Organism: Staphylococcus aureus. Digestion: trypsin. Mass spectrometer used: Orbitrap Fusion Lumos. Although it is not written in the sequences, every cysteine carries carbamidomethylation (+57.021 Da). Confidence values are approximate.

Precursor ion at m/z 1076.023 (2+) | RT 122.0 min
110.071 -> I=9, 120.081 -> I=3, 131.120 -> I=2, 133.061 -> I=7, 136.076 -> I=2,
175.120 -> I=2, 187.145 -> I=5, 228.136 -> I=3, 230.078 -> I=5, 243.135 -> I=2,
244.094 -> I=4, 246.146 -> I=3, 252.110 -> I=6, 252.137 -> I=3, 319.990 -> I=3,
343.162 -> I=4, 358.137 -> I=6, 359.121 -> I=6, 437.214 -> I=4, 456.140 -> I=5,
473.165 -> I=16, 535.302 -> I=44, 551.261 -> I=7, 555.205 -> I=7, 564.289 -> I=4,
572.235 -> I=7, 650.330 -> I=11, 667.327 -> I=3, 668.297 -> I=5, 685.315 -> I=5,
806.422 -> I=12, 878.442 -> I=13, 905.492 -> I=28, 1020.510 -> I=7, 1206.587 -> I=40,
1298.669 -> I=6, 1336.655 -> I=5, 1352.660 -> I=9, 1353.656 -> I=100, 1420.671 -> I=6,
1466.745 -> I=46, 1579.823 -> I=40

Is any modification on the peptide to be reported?
Yes. Present: deamidation on N15.

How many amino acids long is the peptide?
Length: 20 residues.

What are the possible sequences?
NDQDVLIFGEDVGVN[Deamidated]GGVFR
Posterior probability: 0.99
Other contenders: none

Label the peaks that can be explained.
175.120 y(1)+; 535.302 y(5)+; 650.330 y(6)+; 806.422 y(8)+; 905.492 y(9)+; 1020.510 y(10)+; 1206.587 y(12)+; 1353.656 y(13)+; 1466.745 y(14)+; 1579.823 y(15)+; 230.078 b(2)+; 358.137 b(3)+; 473.165 b(4)+; 572.235 b(5)+; 685.315 b(6)+; 456.140 b(4)-NH3+; 555.205 b(5)-NH3+; 668.297 b(6)-NH3+; 244.094 internal DQ; 343.162 internal QDV; 359.121 internal DQD; 120.081 immonium F

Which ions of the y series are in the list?
y1, y5, y6, y8, y9, y10, y12, y13, y14 and y15.

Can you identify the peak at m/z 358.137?
The ion at m/z 358.137 is b(3)+, corresponding to the first 3 residues (NDQ), charge 1+.

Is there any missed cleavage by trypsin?
Missed cleavages: none.

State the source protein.
Pyruvate dehydrogenase E1 component subunit beta (pdhB, P0A0A3), residues 20 to 39; the same sequence is also encoded elsewhere (other genes: 2).